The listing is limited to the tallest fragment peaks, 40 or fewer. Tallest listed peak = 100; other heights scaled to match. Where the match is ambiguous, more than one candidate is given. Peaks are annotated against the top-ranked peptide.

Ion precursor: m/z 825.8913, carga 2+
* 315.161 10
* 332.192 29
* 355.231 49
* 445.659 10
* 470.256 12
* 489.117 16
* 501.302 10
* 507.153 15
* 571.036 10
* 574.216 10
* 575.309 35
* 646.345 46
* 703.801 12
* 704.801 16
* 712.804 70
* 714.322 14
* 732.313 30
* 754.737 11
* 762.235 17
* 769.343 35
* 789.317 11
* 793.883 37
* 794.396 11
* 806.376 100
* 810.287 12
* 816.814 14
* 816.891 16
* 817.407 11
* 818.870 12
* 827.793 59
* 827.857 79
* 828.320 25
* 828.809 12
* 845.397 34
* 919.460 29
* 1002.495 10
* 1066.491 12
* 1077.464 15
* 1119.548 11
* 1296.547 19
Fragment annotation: y3 (332.19), y6 (575.31), y7 (646.35), y8 (806.38), y9 (919.46), y10 (1066.49), y12 (1296.55), y13^2 (712.80), y14^2 (769.34), b3 (355.23), b4 (470.26), b6 (732.31), b7 (845.40), y3-17 (315.16), y10-64 (1002.50), y13-18^2 (703.80), a7 (817.41), parent-64^2 (793.88), parent-18^2 (816.89)
Proposed peptide: LIQDDM[Oxidation]IC[Carbamidomethyl]AGSVQGK (0.99)
Modifications: oxidation on M6 and carbamidomethylation on C8 | Molecular formula: C67H115N19O25S2 | Calculated monoisotopic mass: 1649.7753 Da | Precursor error: -4.4 ppm | Intensity explained: 61% | Neutral mass: 1649.768 Da

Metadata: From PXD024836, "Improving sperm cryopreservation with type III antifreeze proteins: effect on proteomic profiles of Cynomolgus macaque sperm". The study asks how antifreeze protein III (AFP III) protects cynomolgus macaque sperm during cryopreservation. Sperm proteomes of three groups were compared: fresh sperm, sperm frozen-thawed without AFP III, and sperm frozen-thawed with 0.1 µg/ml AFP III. Recorded for this sample: organism: Macaca fascicularis; material: sperm. The protease here was trypsin. The mass spectrometer was timsTOF Pro.